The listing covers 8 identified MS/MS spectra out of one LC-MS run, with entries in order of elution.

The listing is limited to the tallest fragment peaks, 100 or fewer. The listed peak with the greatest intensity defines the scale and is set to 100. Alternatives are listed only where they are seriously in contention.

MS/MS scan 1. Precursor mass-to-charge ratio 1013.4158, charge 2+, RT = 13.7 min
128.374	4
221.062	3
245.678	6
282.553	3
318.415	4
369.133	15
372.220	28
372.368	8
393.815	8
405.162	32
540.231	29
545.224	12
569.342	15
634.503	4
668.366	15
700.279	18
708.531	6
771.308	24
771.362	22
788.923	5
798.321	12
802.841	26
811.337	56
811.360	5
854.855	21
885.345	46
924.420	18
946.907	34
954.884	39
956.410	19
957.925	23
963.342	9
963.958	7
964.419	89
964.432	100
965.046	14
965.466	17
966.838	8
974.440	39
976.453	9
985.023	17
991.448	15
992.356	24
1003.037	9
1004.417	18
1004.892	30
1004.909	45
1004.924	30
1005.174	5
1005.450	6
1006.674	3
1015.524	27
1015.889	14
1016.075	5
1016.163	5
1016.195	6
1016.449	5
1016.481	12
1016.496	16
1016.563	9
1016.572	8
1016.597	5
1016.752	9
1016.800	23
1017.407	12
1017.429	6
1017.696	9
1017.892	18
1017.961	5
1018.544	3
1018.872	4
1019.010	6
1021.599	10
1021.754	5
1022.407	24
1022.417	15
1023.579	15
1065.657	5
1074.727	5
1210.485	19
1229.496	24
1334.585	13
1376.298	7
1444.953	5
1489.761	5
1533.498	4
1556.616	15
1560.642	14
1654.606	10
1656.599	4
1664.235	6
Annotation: [(372.22, "y3 +PQK"), (798.32, "y6 +MQS[+79.9663]"), (1022.42, "y8 +HS"), (811.34, "y14++"), (854.86, "y15++ +S"), (405.16, "b4"), (1004.42, "b10"), (1654.61, "b15"), (700.28, "b7-H2O"), (1556.62, "b15-H3PO4"), (964.43, "parent-H3PO4++"), (1004.91, "parent-NH3++")]
Peptide: TESSPSEASQHSMQS[+79.9663]PQK [very likely, 90%]
Precursor mass error: +1.2 ppm; Bonds covered: 5 of 17

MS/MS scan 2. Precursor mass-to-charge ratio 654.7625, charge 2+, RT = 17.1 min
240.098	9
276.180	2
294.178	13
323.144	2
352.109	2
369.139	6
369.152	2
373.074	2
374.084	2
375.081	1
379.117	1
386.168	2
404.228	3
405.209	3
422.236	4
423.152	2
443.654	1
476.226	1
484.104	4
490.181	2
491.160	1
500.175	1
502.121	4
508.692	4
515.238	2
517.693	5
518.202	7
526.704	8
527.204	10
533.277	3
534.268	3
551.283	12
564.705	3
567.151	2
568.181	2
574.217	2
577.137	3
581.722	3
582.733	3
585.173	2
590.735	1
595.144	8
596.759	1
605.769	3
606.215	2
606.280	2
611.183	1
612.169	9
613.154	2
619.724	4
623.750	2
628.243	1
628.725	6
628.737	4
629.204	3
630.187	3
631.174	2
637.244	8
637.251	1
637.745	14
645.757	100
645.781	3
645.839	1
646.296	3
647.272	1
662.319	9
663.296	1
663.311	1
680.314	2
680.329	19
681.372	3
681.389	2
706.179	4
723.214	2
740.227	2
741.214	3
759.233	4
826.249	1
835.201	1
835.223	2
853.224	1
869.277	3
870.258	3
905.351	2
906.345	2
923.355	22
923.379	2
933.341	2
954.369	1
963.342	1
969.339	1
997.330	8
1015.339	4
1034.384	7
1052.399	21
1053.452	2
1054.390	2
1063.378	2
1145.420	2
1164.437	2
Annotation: [(294.18, "y2 +FK"), (422.24, "y3 +Q"), (551.28, "y4 +E"), (680.33, "y5 +E"), (923.36, "y6 +Y[+79.9663]"), (1052.40, "y7 +E"), (526.70, "y7++"), (590.74, "y8++ +Q"), (386.17, "b3 +QQE"), (629.20, "b4 +Y[+79.9663]"), (1015.34, "b7 +EEQ"), (404.23, "y3-H2O"), (405.21, "y3-NH3"), (533.28, "y4-H2O"), (662.32, "y5-H2O"), (663.30, "y5-NH3"), (905.35, "y6-H2O"), (906.35, "y6-NH3"), (1034.38, "y7-H2O"), (517.69, "y7-H2O++"), (581.72, "y8-H2O++"), (240.10, "b2-NH3"), (369.14, "b3-NH3"), (611.18, "b4-H2O"), (612.17, "b4-NH3"), (740.23, "b5-H2O"), (741.21, "b5-NH3"), (869.28, "b6-H2O"), (870.26, "b6-NH3"), (997.33, "b7-H2O"), (605.77, "parent-H3PO4++"), (645.76, "parent-H2O++"), (502.12, "int EY[+79.9663]E"), (630.19, "int QEY[+79.9663]E"), (527.20, "y7++ isotope")]
Peptide: QQEY[+79.9663]EEQFK [near certain, 99%]
Precursor mass error: +2.5 ppm; Bonds covered: 7 of 8

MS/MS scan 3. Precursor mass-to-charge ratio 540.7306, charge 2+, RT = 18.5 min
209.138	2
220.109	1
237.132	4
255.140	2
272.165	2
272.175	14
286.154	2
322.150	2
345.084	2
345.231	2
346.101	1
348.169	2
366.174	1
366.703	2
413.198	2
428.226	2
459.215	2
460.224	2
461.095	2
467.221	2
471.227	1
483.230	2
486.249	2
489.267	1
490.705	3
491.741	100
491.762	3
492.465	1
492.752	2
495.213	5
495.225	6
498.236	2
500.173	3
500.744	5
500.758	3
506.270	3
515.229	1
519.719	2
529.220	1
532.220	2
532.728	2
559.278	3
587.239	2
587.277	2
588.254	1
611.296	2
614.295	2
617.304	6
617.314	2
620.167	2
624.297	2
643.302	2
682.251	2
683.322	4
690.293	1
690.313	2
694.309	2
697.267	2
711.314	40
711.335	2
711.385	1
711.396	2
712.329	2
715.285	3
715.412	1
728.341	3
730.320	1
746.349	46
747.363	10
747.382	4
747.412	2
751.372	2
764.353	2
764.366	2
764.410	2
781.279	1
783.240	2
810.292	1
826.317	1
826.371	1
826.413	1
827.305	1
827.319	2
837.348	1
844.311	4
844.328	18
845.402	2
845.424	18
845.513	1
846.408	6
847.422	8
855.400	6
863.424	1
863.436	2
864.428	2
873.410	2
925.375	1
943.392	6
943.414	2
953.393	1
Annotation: [(272.18, "y2 +PR"), (715.29, "y5 +EFS[+79.9663]"), (844.33, "y6 +E"), (943.39, "y7 +V"), (237.13, "b2 +HV"), (366.17, "b3 +E"), (495.23, "b4 +E"), (617.30, "y5-H3PO4"), (697.27, "y5-H2O"), (746.35, "y6-H3PO4"), (826.32, "y6-H2O"), (827.31, "y6-NH3"), (845.42, "y7-H3PO4"), (925.38, "y7-H2O"), (348.17, "b3-H2O"), (711.31, "b6-H3PO4"), (209.14, "a2"), (491.74, "parent-H3PO4++"), (532.22, "parent-NH3++")]
Peptide: HVEEFS[+79.9663]PR [near certain, 99%]
Precursor mass error: +2.7 ppm; Bonds covered: 5 of 7

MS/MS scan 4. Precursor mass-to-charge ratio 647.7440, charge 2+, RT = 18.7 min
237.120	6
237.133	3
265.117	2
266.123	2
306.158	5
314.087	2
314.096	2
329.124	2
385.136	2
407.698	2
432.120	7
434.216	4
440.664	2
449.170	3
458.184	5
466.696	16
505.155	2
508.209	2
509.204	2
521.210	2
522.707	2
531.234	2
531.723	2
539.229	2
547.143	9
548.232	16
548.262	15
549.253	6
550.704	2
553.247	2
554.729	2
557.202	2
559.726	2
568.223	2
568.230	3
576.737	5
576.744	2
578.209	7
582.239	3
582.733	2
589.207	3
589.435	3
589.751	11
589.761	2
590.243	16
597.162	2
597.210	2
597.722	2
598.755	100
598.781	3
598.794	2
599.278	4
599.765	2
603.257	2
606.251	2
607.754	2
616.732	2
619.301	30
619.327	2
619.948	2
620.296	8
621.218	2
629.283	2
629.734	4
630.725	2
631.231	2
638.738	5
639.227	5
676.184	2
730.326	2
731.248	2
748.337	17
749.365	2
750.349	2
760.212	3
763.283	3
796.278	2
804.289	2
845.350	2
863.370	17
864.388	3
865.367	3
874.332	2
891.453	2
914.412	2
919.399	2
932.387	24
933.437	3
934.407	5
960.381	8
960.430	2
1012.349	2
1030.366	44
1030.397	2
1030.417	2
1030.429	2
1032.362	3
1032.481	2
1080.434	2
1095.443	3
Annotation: [(306.16, "y2 +MR"), (434.22, "y3 +Q"), (548.26, "y4 +N"), (619.30, "y5 +A"), (748.34, "y6 +E"), (863.37, "y7 +D"), (1030.37, "y8 +S[+79.9663]"), (597.21, "y9++ +Y"), (265.12, "b2 +TY"), (432.12, "b3 +S[+79.9663]"), (547.14, "b4 +D"), (676.18, "b5 +E"), (531.23, "y4-NH3"), (730.33, "y6-H2O"), (845.35, "y7-H2O"), (932.39, "y8-H3PO4"), (1012.35, "y8-H2O"), (466.70, "y8-H3PO4++"), (1095.44, "y9-H3PO4"), (548.23, "y9-H3PO4++"), (449.17, "b4-H3PO4"), (578.21, "b5-H3PO4"), (763.28, "b7-H3PO4"), (237.12, "a2"), (598.76, "parent-H3PO4++"), (638.74, "parent-H2O++"), (639.23, "parent-NH3++")]
Peptide: TYS[+79.9663]DEANQMR [near certain, 99%]
Precursor mass error: +2.9 ppm; Bonds covered: 8 of 9

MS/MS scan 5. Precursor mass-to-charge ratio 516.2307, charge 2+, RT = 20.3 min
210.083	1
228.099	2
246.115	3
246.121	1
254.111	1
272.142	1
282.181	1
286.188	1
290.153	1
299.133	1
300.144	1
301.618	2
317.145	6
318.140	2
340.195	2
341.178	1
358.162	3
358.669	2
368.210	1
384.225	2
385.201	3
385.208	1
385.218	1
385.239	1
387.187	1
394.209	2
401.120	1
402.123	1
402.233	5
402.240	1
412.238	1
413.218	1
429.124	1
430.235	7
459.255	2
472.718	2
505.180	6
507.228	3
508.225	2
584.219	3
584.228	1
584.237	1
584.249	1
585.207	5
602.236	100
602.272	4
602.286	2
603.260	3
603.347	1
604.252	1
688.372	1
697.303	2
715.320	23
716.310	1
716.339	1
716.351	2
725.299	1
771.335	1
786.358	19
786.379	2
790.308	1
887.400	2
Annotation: [(505.18, "y3 +SY[+79.9663]R"), (602.24, "y4 +P"), (301.62, "y4++"), (715.32, "y5 +L"), (358.16, "y5++"), (786.36, "y6 +A"), (887.40, "y7 +T"), (472.72, "y8++ +G"), (317.15, "b4"), (430.24, "b5 +L"), (401.12, "y2-NH3"), (584.22, "y4-H2O"), (585.21, "y4-NH3"), (697.30, "y5-H2O"), (228.10, "b3-H2O"), (299.13, "b4-H2O"), (402.23, "a5"), (507.23, "parent-H2O++"), (282.18, "int ALP")]
Peptide: SGTALPSY[+79.9663]R [near certain, 99%]
Precursor mass error: -1.6 ppm; Bonds covered: 6 of 8

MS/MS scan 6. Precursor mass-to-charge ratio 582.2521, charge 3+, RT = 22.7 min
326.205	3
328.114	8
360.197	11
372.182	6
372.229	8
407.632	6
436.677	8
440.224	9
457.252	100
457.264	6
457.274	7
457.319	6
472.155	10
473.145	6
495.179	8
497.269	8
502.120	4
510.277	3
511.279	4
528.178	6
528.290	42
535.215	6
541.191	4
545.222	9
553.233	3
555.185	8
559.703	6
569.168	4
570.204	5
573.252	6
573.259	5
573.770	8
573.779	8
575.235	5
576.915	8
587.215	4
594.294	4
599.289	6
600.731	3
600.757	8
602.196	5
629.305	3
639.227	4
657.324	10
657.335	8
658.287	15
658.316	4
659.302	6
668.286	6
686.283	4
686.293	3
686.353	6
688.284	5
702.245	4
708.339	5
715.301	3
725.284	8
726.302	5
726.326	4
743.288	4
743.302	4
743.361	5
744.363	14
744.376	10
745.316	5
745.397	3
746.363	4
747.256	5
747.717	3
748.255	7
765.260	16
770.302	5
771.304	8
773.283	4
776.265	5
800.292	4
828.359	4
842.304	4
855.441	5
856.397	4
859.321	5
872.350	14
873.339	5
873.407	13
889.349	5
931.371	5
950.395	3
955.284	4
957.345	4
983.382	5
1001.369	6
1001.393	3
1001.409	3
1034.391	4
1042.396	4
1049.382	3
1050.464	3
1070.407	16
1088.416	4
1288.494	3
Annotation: [(360.20, "y3 +GQR"), (457.25, "y4 +P"), (528.29, "y5 +A"), (657.34, "y6 +E"), (744.36, "y7 +S"), (873.41, "y8 +E"), (472.16, "b3 +VEY[+79.9663]"), (686.28, "b5 +TL"), (743.30, "b6 +G"), (872.35, "b7 +E"), (1001.39, "b8 +E"), (1088.42, "b9 +S"), (1288.49, "b11 +EA"), (440.22, "y4-NH3"), (555.19, "b4-H2O"), (725.28, "b6-H2O"), (983.38, "b8-H2O"), (1070.41, "b9-H2O"), (658.29, "a5"), (587.22, "int EY[+79.9663]TL")]
Peptide: VEY[+79.9663]TLGEESEAPGQR [near certain, 99%]
Precursor mass error: -0.5 ppm; Bonds covered: 9 of 14

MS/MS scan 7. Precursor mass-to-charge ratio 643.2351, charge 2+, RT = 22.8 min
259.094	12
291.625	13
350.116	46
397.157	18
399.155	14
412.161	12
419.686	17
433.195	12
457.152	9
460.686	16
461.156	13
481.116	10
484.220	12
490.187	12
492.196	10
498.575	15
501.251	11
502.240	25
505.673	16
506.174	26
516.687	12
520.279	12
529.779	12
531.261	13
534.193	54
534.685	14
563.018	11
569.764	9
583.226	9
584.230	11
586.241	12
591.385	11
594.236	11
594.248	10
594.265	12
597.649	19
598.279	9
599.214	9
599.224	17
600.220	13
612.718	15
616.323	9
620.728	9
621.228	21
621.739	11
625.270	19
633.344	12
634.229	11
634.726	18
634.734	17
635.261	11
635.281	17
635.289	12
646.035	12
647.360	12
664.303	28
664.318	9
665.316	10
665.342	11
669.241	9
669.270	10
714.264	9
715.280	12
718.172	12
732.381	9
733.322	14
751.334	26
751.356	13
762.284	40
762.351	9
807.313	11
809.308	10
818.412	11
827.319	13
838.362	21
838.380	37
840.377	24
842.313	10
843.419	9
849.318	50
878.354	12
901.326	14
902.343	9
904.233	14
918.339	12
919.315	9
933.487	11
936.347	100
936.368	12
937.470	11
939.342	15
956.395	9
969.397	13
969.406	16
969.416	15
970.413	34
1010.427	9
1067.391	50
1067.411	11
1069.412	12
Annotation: [(599.21, "y5"), (762.28, "y6 +Y"), (849.32, "y7 +S"), (936.35, "y8 +S"), (1067.39, "y9 +M"), (534.19, "y9++"), (350.12, "b3 +SMM"), (501.25, "y5-H3PO4"), (664.30, "y6-H3PO4"), (751.33, "y7-H3PO4"), (838.36, "y8-H3PO4"), (918.34, "y8-H2O"), (919.32, "y8-NH3"), (419.69, "y8-H3PO4++"), (969.41, "y9-H3PO4"), (506.17, "b5-H2O"), (669.24, "b6-H2O"), (827.32, "b8-H3PO4"), (594.25, "parent-H3PO4++"), (634.23, "parent-H2O++"), (634.73, "parent-NH3++"), (634.73, "parent-H2O++ isotope")]
Peptide: SMMSSYS[+79.9663]AADR [near certain, 99%]
Precursor mass error: +3.2 ppm; Bonds covered: 5 of 10

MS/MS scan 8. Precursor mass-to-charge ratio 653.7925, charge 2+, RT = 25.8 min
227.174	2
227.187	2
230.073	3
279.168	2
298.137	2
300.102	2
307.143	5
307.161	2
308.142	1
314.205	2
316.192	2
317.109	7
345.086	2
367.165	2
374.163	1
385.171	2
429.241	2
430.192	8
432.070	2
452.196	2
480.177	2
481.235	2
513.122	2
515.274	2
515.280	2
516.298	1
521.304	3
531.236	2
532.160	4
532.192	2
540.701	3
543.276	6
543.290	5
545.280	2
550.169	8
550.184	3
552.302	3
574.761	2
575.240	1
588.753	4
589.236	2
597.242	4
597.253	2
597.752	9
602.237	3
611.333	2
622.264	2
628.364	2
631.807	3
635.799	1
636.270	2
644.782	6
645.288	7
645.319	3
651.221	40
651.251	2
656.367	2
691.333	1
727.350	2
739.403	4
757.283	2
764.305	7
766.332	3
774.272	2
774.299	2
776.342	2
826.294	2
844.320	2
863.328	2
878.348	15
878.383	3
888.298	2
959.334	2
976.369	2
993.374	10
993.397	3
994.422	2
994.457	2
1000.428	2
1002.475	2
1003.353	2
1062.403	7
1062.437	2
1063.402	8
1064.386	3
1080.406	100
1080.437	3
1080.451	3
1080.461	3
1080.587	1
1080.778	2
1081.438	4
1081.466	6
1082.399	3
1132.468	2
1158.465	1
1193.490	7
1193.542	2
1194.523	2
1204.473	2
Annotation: [(307.14, "y2 +C[+57.0215]K"), (550.17, "y3 +Y[+79.9663]"), (651.22, "y4 +T"), (764.31, "y5 +L"), (878.35, "y6 +N"), (993.37, "y7 +D"), (1080.41, "y8 +S"), (540.70, "y8++"), (1193.49, "y9 +I"), (597.25, "y9++"), (227.17, "b2 +II"), (314.21, "b3 +S"), (429.24, "b4 +D"), (543.28, "b5 +N"), (656.37, "b6 +L"), (1000.43, "b8 +TY[+79.9663]"), (532.16, "y3-H2O"), (1062.40, "y8-H2O"), (532.19, "y8-NH3++"), (739.40, "b7-H2O"), (515.28, "a5"), (628.36, "a6"), (644.78, "parent-H2O++"), (645.29, "parent-NH3++"), (317.11, "int SDN"), (345.09, "int TY[+79.9663]"), (430.19, "int ISDN"), (1063.40, "y8-H2O isotope")]
Peptide: IISDNLTY[+79.9663]C[+57.0215]K [near certain, 99%]
Precursor mass error: +2.2 ppm; Bonds covered: 8 of 9

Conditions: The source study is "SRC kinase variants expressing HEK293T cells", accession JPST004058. Taxonomy: Homo sapiens. Peptides were produced with trypsin as the protease.